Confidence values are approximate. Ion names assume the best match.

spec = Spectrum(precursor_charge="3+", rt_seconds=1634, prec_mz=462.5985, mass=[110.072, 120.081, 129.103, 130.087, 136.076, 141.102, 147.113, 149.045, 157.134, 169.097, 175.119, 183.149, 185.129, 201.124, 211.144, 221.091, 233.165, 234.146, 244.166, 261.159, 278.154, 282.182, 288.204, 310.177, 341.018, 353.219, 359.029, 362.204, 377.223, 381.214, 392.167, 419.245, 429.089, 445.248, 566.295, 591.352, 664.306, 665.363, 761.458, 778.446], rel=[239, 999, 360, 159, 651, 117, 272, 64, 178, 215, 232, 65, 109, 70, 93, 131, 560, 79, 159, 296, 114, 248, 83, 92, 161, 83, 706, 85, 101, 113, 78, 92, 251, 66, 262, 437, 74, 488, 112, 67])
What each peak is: 147.113 [y1] | 278.154 [y2] | 377.223 [y3] | 185.129 [b2] | 282.182 [b3] | 353.219 [b4] | 129.103 [y1-H2O] | 130.087 [y1-NH3] | 157.134 [a2]
Shortlist:
* LAPALATGNTVVMK (strong, 90%)
Modifications: none
Precursor mass error: -0.8 ppm
Explained intensity: 19%
Cleavages seen: 6 of 13
Protein: Aldehyde dehydrogenase X, mitochondrial (ALDH1B1, P30837)
Residues: 196-209
Protein's organism: Homo sapiens
Observed mass: 1384.774 Da
Residues the ladder does not order: L1-A2, L5-V11
Apparently also in the isolation window: FLVGFTNK (2+, m/z 463.26): 261.159 [b2] | 362.204 [y3] | 566.295 [y5] | 665.363 [b6] | 778.446 [y7]

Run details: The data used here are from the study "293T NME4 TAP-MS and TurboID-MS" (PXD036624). In terms of species, the sample is from Homo sapiens. Recorded for this sample: strain: HEK293T; material: cells; treatment: bait: NME4. Cleaved with trypsin. How were the spectra acquired? On Q Exactive HF, using HCD.